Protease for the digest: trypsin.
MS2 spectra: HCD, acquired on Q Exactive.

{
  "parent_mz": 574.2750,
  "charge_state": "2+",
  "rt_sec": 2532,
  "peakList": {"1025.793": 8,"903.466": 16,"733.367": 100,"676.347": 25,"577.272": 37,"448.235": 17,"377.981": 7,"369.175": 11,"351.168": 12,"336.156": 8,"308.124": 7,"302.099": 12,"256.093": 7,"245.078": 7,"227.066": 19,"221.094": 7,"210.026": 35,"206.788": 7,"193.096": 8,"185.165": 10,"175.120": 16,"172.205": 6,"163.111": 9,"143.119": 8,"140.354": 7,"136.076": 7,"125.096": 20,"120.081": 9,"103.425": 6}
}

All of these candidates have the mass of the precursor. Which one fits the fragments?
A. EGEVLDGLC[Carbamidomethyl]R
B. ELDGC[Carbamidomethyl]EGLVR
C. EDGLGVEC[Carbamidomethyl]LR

Choice C, EDGLGVEC[Carbamidomethyl]LR.

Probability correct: 0.99
Labelled peaks:
- y1, 175.120
- b2-H2O, 227.066
- b2, 245.078
- b3, 302.099
- y3, 448.235
- y4, 577.272
- y5, 676.347
- y6, 733.367
- y8, 903.466